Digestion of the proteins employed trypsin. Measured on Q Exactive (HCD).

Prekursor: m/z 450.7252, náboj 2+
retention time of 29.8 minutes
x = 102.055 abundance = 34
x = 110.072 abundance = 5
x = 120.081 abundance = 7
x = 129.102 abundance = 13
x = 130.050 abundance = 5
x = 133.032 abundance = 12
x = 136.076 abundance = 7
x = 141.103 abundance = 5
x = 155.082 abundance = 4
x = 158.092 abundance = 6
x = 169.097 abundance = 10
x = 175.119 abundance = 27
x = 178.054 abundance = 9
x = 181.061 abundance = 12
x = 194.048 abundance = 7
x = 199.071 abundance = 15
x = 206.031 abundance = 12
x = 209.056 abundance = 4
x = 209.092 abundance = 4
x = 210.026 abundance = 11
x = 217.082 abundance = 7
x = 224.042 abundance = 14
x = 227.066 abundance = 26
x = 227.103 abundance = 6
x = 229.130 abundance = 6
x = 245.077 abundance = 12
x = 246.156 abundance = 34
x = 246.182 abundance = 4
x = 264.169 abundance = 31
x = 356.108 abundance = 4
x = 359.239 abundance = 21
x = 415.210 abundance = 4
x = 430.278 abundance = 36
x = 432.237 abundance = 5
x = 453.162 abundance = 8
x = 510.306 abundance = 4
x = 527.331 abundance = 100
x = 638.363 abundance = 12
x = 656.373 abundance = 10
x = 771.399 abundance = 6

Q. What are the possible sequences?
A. EDEPAIAR
Conf.: 0.99

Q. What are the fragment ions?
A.
a1: 102.055
int. PA-CO: 141.103
y1-NH3: 158.092
int. PA: 169.097
y1: 175.119
int. EP-H2O: 209.092
a2: 217.082
b2-H2O: 227.066
int. EP: 227.103
y2-NH3: 229.130
b2: 245.077
y2: 246.156
y5²⁺: 264.169
b3-H2O: 356.108
y3: 359.239
y4: 430.278
b4-H2O: 453.162
y5-NH3: 510.306
y5: 527.331
y6-H2O: 638.363
y6: 656.373
y7: 771.399

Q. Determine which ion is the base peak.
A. The ion observed at m/z 527.331 is y5. It represents the last 5 residues (PAIAR), charge 1+.

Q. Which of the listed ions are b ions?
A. b2.

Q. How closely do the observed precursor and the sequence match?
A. Calculation gives m/z 450.7247, hence an error of +1.1 ppm.

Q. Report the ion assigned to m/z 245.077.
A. m/z 245.077 is assigned as b2, that is, the first 2 residues (ED), charge 1+.